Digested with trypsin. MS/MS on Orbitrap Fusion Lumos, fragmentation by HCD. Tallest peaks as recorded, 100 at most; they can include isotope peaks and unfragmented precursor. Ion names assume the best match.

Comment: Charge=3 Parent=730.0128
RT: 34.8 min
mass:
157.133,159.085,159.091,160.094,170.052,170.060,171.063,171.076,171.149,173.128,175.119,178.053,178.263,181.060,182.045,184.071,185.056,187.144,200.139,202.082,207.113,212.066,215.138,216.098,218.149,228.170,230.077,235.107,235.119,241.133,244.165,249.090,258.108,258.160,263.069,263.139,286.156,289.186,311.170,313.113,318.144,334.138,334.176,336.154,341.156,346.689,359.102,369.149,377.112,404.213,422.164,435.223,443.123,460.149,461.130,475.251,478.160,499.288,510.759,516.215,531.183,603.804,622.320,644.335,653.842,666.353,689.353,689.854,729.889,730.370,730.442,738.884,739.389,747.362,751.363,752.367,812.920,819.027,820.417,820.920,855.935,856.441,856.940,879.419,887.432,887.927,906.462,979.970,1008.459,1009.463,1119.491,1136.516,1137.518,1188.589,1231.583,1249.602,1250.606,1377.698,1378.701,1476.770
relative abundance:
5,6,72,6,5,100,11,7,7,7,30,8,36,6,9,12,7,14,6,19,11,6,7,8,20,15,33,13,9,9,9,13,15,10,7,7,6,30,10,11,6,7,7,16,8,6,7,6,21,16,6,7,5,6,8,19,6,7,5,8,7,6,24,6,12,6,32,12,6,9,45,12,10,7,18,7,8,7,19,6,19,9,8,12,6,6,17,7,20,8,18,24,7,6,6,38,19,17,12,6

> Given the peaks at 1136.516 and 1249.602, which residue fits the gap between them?
Observed 113.086, residue mass 113.084, matched to leucine or isoleucine (L/I).

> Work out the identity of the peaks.
218.149	y2+ +AK
289.186	y3+ +A
404.213	y4+ +D
475.251	y5+ +A
622.320	y6+ +F
751.363	y7+ +E
879.419	y8+ +Q
1008.459	y9+ +E
1136.516	y10+ +Q
1249.602	y11+ +L
1377.698	y12+ +K
689.353	y12++
1476.770	y13+ +V
738.884	y13++
820.417	y14++ +Y
855.935	y15++ +A
906.462	y16++ +T
979.970	y17++ +M[+15.9949]
230.077	b2+ +ND
377.112	b3+ +M[+15.9949]
478.160	b4+ +T
200.139	y2-H2O+
1119.491	y10-NH3+
1231.583	y11-H2O+
212.066	b2-H2O+
313.113	b3-CH4SO+
359.102	b3-H2O+
460.149	b4-H2O+
461.130	b4-NH3+
531.183	b5-H2O+
202.082	a2+
207.113	int AY-CO
228.170	int VK
235.107	int AY
249.090	int M[+15.9949]T
258.108	int QE
263.069	int DM[+15.9949]
263.139	int YV
318.144	int TAY-H2O
334.138	int FAD
334.176	int AYV
336.154	int TAY
435.223	int TAYV
499.288	int KLQE
689.854	y12++ M+1
739.389	y13++ M+1
752.367	y7+ M+1
820.920	y14++ M+1
856.441	y15++ M+1
856.940	y15++ M+2
1009.463	y9+ M+1
1137.518	y10+ M+1
1250.606	y11+ M+1
1378.701	y12+ M+1

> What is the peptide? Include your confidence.
NDM[+15.9949]TAYVKLQEQEFADAAK (99%)

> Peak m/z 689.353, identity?
The peak at m/z 689.353 is the ion y12++, which here means the last 12 residues (KLQEQEFADAAK), charge 2+.

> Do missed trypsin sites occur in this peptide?
Missed after K8; count 1.